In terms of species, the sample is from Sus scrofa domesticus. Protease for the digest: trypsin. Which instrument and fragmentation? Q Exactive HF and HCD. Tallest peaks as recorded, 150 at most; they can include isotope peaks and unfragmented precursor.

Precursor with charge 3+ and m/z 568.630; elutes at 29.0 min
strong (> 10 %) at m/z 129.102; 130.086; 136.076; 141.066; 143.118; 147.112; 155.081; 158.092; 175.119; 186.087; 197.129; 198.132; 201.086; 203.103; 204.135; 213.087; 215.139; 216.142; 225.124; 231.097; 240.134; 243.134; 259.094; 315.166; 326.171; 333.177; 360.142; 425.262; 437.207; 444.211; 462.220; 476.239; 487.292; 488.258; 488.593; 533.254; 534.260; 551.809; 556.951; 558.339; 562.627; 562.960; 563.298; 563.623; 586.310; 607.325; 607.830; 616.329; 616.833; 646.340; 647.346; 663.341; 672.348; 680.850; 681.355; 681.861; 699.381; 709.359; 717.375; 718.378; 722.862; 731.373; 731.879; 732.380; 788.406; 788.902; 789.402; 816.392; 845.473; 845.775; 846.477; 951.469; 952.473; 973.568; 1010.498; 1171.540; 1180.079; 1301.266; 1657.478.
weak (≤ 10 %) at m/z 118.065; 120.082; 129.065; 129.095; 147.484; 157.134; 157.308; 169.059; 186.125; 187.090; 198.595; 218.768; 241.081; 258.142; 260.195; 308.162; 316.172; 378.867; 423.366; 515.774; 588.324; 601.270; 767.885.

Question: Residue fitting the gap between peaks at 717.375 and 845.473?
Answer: A difference of 128.098 is observed; it matches lysine (K), residue mass 128.095.

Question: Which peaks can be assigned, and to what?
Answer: 129.102 y1-H2O, 130.086 y1-NH3, 147.112 y1, 186.125 y2-H2O, 201.086 int AE, 203.103 int TE-CO, 204.135 y2, 213.087 int TE-H2O, 215.139 a2, 216.142 a2 M+1, 225.124 b2-H2O, 231.097 int TE, 240.134 int EK-H2O, 241.081 int EE-H2O, 243.134 b2, 258.142 int EK, 259.094 int EE, 315.166 y3-H2O, 316.172 y3-H2O M+1, 326.171 b3-H2O, 333.177 y3, 360.142 int TEE, 444.211 y4-H2O, 462.220 y4, 487.292 y9^2+, 533.254 y5, 534.260 y5 M+1, 551.809 y10^2+, 562.627 parent-H2O^3+, 562.960 parent-H2O^3+ M+1, 563.298 parent-H2O^3+ M+2, 586.310 b10^2+, 607.325 y11-H2O^2+, 616.329 y11^2+, 616.833 y11^2+ M+1, 646.340 y6, 647.346 y6 M+1, 680.850 y12^2+, 717.375 y7, 718.378 y7 M+1, 722.862 y13-NH3^2+, 731.373 y13^2+, 731.879 y13^2+ M+1, 732.380 y13^2+ M+2, 845.473 y8, 846.477 y8 M+1, 973.568 y9

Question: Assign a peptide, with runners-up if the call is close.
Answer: ELTEEEKKALAEEGK (prob. 0.99)